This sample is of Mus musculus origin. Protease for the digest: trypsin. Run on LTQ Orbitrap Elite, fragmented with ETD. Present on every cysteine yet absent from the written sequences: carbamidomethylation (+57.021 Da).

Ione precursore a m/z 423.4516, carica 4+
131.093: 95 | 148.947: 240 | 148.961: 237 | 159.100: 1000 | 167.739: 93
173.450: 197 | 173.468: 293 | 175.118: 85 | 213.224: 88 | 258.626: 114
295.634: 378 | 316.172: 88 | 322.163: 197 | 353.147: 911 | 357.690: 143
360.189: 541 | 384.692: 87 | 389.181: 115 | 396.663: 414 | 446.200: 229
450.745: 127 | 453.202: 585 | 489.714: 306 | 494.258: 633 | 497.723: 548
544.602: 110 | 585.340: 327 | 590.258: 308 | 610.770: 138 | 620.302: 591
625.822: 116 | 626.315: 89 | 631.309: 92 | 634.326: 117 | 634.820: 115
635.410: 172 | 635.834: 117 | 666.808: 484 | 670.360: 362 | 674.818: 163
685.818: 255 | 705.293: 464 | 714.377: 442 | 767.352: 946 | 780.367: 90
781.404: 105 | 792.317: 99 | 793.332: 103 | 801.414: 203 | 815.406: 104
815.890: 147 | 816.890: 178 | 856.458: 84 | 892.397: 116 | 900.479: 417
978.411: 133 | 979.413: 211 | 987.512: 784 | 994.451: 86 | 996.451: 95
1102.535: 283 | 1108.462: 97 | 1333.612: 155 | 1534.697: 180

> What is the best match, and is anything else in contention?
NVEKPESVSDHMYR (prob. 0.99)

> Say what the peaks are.
175.118: y1, 159.100: z1, 322.163: z2, 453.202: z3, 590.258: z4, 295.634: z4(2+), 705.293: z5, 353.147: z5(2+), 792.317: z6, 396.663: z6(2+), 446.200: z7(2+), 978.411: z8, 489.714: z8(2+), 666.808: z11(2+), 360.189: c3, 585.340: c5, 714.377: c6, 357.690: c6(2+), 801.414: c7, 900.479: c8, 450.745: c8(2+), 987.512: c9, 494.258: c9(2+), 1102.535: c10, 620.302: c11(2+), 685.818: c12(2+), 767.352: c13(2+), 793.332: z6+H, 892.397: z7+H, 1333.612: z11+H

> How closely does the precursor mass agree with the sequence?
Error in ppm: -0.5 (calculated m/z 423.4518).

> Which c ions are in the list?
c3, c5, c6, c7, c8, c9, c10, c11, c12 and c13.

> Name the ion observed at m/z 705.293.
The annotation at m/z 705.293 is z5, which stands for the last 5 residues (DHMYR), charge 1+.

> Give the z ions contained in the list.
z1, z2, z3, z4, z5, z6, z7, z8 and z11.